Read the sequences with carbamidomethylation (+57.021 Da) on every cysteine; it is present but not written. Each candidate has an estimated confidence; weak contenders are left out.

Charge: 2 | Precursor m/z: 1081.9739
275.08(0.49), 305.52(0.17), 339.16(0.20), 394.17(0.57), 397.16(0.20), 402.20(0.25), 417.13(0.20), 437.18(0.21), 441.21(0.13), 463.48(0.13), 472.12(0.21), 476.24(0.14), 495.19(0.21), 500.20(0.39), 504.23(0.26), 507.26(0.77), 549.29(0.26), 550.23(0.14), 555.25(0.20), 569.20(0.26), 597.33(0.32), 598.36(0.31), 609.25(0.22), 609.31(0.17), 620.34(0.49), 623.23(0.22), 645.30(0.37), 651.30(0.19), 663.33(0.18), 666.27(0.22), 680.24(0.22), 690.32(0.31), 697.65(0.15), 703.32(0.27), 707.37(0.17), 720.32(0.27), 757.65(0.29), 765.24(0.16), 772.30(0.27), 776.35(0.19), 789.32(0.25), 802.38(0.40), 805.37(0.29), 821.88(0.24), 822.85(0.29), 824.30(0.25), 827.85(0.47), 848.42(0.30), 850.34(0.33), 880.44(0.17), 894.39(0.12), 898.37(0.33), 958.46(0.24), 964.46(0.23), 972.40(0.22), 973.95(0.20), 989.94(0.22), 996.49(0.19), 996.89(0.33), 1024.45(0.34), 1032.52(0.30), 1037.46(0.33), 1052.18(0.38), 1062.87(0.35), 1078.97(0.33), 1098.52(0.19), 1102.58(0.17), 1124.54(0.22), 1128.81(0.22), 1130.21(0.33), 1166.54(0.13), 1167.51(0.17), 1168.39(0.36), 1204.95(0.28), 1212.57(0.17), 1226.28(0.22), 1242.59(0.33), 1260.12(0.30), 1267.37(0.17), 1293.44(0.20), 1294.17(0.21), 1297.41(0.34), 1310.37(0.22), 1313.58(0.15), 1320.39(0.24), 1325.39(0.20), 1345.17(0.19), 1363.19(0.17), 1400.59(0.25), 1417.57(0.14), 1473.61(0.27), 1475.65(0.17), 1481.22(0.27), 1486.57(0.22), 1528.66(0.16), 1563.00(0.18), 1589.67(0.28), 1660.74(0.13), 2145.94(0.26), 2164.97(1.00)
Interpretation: GLADFWCFECEQLICSK (prob. 0.90)
Mods: only the fixed ones | Theoretical neutral mass: 2161.9271 Da | Cleavages seen: 9 of 16 | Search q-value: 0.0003 | Protein's organism: Mus musculus | Residues the ladder does not order: G1-L2, A3-F5, C10-Q12, C15-K17
Labelled peaks: 507.26 is y4, 394.17 is y3, 620.34 is y5, 1037.46 is y8, 996.89 is y15 2+, 850.34 is b7, 690.32 is b6, 1473.61 is y11, 504.23 is b5, 339.16 is b4-H2O, 1313.58 is y10, 1166.54 is y9

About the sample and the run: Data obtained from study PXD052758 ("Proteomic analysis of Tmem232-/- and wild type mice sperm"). Sample source (organism): Mus musculus. Recorded for this sample: material: sperm from caudal epididymis; time: 8 weeks old; multiplexed genotypes: Tmem232 knockout and wild type. The protease used was trypsin. Mass spectrometer used: timsTOF Pro. The peak lists were processed by MaxQuant, which moves fragments of known charge to their 1+ m/z.